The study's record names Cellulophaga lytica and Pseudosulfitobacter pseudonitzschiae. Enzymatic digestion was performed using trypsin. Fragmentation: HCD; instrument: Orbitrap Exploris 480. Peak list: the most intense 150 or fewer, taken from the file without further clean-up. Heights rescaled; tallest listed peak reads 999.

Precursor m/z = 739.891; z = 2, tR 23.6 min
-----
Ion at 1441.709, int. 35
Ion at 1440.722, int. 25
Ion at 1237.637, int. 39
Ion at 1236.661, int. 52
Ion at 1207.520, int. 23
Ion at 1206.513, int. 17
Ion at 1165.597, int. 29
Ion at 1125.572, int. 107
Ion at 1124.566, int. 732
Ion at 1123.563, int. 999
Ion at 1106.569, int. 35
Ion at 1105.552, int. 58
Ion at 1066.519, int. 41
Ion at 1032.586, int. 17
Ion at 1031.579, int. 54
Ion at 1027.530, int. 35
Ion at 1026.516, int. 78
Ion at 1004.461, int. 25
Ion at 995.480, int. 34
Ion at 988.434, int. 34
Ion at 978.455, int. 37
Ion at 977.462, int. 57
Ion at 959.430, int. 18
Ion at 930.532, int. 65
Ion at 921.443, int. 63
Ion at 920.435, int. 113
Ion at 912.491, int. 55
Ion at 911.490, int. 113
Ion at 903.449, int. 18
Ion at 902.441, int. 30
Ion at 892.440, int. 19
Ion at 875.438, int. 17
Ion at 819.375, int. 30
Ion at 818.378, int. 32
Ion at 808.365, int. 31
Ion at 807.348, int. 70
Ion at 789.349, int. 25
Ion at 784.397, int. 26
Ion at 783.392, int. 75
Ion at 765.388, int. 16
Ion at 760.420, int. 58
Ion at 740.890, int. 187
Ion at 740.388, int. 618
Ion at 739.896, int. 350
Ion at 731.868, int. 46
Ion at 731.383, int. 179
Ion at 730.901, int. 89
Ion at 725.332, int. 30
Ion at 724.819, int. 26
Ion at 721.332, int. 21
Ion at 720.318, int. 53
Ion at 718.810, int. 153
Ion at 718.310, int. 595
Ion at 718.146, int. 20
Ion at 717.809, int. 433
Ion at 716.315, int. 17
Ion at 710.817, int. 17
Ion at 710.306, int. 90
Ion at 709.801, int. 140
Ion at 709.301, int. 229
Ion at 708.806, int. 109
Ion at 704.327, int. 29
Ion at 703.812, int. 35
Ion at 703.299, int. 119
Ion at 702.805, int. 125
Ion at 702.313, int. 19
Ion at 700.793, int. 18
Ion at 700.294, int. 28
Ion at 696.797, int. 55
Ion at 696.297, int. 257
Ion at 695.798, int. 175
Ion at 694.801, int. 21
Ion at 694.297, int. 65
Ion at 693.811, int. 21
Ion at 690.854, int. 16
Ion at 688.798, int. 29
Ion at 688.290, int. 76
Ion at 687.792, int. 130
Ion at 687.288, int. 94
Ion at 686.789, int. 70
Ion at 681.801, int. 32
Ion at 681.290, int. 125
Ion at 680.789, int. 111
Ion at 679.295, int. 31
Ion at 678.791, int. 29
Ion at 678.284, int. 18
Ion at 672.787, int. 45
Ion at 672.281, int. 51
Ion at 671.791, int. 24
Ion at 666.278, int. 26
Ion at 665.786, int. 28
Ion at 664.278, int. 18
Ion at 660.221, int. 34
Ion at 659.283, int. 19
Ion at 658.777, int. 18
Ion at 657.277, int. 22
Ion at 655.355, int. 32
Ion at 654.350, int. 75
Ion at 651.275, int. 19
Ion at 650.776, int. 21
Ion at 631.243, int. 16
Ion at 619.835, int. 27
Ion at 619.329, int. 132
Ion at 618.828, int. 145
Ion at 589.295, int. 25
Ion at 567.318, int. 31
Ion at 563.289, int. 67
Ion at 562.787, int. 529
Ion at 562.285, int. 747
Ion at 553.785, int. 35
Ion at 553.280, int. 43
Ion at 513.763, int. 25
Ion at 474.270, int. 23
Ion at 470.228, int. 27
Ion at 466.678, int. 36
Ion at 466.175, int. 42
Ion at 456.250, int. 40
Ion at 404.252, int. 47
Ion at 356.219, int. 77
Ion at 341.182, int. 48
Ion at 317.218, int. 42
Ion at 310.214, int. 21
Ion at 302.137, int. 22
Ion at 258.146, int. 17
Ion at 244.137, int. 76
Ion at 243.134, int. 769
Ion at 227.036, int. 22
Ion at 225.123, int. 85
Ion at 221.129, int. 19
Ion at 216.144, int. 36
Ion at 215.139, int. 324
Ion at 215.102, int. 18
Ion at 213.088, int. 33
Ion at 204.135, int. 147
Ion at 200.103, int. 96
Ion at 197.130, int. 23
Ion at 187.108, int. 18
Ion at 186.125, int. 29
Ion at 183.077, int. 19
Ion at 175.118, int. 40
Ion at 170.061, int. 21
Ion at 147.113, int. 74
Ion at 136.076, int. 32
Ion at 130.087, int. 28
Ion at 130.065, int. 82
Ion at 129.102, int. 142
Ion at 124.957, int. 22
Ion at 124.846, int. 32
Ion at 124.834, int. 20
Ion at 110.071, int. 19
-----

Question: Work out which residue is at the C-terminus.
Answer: Lysine [K].

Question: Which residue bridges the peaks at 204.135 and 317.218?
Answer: The gap is 113.083, which matches leucine or isoleucine (L/I), residue mass 113.084.

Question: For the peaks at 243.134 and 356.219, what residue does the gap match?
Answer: Spacing 113.085 -> leucine or isoleucine (L/I), residue mass 113.084.

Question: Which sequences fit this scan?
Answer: ELIPDKESYSLGK [99%]

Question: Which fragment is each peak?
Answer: y10 1123.563, b2 243.134, y10^2 562.285, y10 M+1 1124.566, y10^2 M+1 562.787, p^2 739.896, a2 215.139, p-NH3^2 731.383, y2 204.135, y11^2 618.828, y1-H2O 129.102, y11^2 M+1 619.329, y8 911.490, y10 M+2 1125.572, p-H2O^2 730.901, b2-H2O 225.123, y9 1026.516, b3 356.219, b2 M+1 244.137, y6 654.350, y7 783.392, y1 147.113, y10^2 M+2 563.289, y10-H2O 1105.552, y8 M+1 912.491, internal PDKESY 720.318, y11 1236.661, internal PDK 341.182, y4 404.252, y10-H2O^2 553.280, y3 317.218, y8^2 456.250, a2 M+1 216.144, y10-H2O^2 M+1 553.785, internal PD 213.088, y6 M+1 655.355, immonium Y 136.076, y5 567.318, y2-H2O 186.125, y1-NH3 130.087, internal PDKE 470.228, y11^2 M+2 619.835, y7 M+1 784.397, y9^2 513.763, y2-NH3 187.108, internal KE 258.146, y7-H2O 765.388

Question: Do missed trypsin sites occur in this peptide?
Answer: The peptide has 1, after K6.

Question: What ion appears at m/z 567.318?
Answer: The peak at m/z 567.318 belongs to y5, i.e. the last 5 residues (YSLGK), charge 1+.

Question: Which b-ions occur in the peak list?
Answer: b2 and b3.

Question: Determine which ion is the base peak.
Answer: m/z 1123.563 is y10: the last 10 residues (PDKESYSLGK), charge 1+.